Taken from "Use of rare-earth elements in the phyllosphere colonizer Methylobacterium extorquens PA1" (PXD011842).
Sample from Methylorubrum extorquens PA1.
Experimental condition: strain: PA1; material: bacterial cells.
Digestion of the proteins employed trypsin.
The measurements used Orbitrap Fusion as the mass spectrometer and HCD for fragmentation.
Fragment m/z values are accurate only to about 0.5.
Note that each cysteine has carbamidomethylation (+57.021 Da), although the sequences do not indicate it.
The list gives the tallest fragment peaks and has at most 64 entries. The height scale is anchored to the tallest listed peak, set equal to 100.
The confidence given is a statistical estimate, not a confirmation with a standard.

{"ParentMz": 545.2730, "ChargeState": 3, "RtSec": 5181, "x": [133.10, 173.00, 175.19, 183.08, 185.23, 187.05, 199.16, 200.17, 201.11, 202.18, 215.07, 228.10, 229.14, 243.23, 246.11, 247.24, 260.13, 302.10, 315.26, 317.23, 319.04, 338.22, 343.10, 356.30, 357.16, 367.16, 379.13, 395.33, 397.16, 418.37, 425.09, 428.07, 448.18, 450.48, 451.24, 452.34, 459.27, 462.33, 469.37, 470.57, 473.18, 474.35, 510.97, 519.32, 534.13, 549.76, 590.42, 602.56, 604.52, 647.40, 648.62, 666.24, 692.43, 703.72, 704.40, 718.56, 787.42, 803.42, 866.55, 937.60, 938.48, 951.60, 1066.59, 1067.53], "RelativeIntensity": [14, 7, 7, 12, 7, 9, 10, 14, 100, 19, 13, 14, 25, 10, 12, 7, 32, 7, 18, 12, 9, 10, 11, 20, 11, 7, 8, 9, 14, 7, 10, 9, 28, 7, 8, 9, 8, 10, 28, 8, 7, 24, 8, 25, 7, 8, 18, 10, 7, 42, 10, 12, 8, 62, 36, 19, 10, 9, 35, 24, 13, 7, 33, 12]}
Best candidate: EALTLDCLAQAMAAR
P(correct): 99%
Molecular formula: C67H116N20O23S2
Calculated monoisotopic mass: 1632.7964 Da
Precursor mass error: +0.5 ppm
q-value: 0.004
Measured neutral mass: 1632.797 Da
Residues whose order the peaks leave open: E1-A2, L3-C7
Fragment matches: 201.11 [b(2)]; 647.40 [y(6)]; 260.13 [y(5)(2+)]; 448.18 [y(4)]; 519.32 [y(5)]; 229.14 [y(2)-17]; 718.56 [y(7)]; 228.10 [y(2)-18]; 397.16 [b(4)-18]; 246.11 [y(2)]; 317.23 [y(3)]; 183.08 [b(2)-18]; 803.42 [b(7)]; 175.19 [y(1)]; 173.00 [a(2)]